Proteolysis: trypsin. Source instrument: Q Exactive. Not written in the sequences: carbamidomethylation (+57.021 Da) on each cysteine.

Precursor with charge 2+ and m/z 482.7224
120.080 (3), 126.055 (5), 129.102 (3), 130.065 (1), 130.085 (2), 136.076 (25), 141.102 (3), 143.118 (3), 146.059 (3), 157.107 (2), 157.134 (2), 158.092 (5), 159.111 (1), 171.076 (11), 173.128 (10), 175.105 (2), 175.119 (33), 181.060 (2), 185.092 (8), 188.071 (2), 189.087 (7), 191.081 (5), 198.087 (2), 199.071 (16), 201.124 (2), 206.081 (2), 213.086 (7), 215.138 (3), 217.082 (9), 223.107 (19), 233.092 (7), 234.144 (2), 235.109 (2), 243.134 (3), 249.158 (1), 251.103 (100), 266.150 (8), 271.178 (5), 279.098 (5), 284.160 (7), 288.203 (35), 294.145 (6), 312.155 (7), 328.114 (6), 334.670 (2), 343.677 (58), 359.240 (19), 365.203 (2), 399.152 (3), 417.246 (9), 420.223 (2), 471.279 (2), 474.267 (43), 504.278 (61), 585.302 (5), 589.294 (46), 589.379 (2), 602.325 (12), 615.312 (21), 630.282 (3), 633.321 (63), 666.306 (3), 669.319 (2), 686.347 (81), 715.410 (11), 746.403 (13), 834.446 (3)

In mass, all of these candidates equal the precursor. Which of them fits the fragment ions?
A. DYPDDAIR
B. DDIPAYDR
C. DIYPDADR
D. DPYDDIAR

Select A (DYPDDAIR). The counts of b and y ions that match are 8 for A, 1 for B, 1 for C and 5 for D.

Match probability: 0.99
Assigned peaks:
a2: 251.103
y6: 686.347
y6++: 343.677
y5: 589.294
y4: 474.267
y2: 288.203
y1: 175.119
imm(Y): 136.076
y3: 359.240
internal PD-CO: 185.092
internal PD: 213.086
internal PDD: 328.114
b2: 279.098
y1-NH3: 158.092
y2-NH3: 271.178
internal PDDA: 399.152
y6-NH3: 669.319
y1-H2O: 157.107
y6-H2O++: 334.670
Likely interfering peptide: ESIESEIR (2+), giving b2 217.082, y3 417.246, y4 504.278, y5 633.321, y6 746.403